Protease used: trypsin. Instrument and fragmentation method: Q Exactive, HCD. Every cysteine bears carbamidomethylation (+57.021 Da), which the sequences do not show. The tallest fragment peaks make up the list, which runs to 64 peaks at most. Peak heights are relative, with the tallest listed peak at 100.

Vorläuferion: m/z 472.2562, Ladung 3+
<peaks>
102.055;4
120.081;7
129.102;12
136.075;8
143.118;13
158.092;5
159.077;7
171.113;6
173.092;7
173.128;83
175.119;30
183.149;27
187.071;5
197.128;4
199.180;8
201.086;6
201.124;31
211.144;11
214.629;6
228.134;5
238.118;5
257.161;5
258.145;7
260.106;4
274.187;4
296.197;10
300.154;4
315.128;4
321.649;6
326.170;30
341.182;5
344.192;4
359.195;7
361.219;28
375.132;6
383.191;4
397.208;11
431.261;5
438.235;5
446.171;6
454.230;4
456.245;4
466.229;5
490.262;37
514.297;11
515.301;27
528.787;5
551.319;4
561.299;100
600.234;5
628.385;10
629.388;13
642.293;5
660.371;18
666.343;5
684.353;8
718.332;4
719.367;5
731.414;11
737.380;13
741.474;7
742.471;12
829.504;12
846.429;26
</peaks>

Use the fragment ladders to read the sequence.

With m/z 472.2562 and charge 3+, the precursor has a neutral mass of 1413.747 Da.

y ladder as read from the C-terminus, with water plus a proton (19.018) as the base:
y1 175.119: +156.101 = R
y2 274.187: +99.068 = V
y3 361.219: +87.032 = S
y4 490.262: +129.043 = E
y5 561.299: +71.037 = A
y6 660.371: +99.072 = V
y8 846.429: +186.058 = a gap, perhaps A + D, or E + G
Step from the last y ion to MH+: 568.33 = unidentified residues

The b-ion series, read from the N-terminus, with a start of 1.007 (one proton):
b2 201.124: +200.117 = a gap, perhaps L/I + S, or T + V
b3 258.145: +57.021 = G
b4 359.195: +101.050 = T
b5 456.245: +97.050 = P
b7 684.353: +228.108 = a gap, perhaps D + L/I, or E + V, or M + P

Between the cleavages of b 456.245 and y 846.429, by the precursor mass: 113.09 = L/I
Between the cleavages of b 684.353 and y 846.429, by the precursor mass: 115.02 = D
Between the cleavages of b 684.353 and y 660.371, by the precursor mass: 71.04 = A

So far the sequence reads [gap 200.117]GTPLDAVAESVR, with masses in place of the unread parts. Any L could be I.

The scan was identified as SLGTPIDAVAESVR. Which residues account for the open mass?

200.117 Da is SL, whose residues add up to 200.116.
Whole peptide: calculated 1413.746 Da, measured 1413.747.

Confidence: 99%
Fragment matches:
102.055 → immonium E
143.118 → int LG-CO
158.092 → y1-NH3
159.077 → int GT
171.113 → int LG
173.092 → int AE-CO
173.128 → a2
175.119 → y1
183.149 → int PI-CO
187.071 → int DA
201.086 → int AE
201.124 → b2
211.144 → int PI
257.161 → y2-NH3
258.145 → b3
274.187 → y2
300.154 → int IDA
326.170 → int PID
341.182 → b4-H2O
344.192 → y3-NH3
359.195 → b4
361.219 → y3
397.208 → int PIDA
438.235 → b5-H2O
456.245 → b5
490.262 → y4
528.787 → y10^2
551.319 → b6-H2O
561.299 → y5
660.371 → y6
666.343 → b7-H2O
684.353 → b7
737.380 → b8-H2O
846.429 → y8